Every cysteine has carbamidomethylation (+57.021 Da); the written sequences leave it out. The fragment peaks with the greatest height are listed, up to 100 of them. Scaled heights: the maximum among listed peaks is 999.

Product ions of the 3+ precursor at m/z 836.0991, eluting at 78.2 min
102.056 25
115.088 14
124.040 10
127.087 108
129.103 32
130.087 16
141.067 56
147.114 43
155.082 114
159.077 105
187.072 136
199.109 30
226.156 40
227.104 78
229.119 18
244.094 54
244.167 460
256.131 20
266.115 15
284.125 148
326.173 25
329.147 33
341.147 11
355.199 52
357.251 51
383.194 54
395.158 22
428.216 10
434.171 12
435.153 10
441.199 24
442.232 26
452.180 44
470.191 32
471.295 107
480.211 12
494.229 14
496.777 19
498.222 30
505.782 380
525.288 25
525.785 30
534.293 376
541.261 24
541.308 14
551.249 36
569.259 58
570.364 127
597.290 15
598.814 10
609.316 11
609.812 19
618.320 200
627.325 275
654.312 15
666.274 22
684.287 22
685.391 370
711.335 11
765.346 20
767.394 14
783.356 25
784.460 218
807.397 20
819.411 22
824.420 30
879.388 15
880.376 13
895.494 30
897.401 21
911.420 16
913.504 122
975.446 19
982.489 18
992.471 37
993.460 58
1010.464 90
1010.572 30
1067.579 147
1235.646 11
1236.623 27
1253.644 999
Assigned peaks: 147.114 -> y1; 244.167 -> y2; 357.251 -> y3; 471.295 -> y4; 570.364 -> y5; 685.391 -> y6; 784.460 -> y7; 913.504 -> y8; 765.346 -> b6; 129.103 -> y1-18; 130.087 -> y1-17; 226.156 -> y2-18; 895.494 -> y8-18; 1253.644 -> precursor^2; 244.094 -> int(GEG); 329.147 -> int(DVN); 428.216 -> int(VDVN); 442.232 -> int(DVNL); 102.056 -> imm E
Ranking: {"[+43.0058]-MPKFSMPGFKGEGREVDVNLPK": "90%"}
Mods: carbamylation on the N-terminus; Explained intensity: 45%; Backbone bonds with an ion: 9 of 21; Measured neutral mass: 2505.275 Da; Order not fixed by the main ion series: M1-M6, P7-R14

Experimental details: The biological material was derived from Homo sapiens. Enzyme used for proteolysis: trypsin. Which fragmentation method? HCD.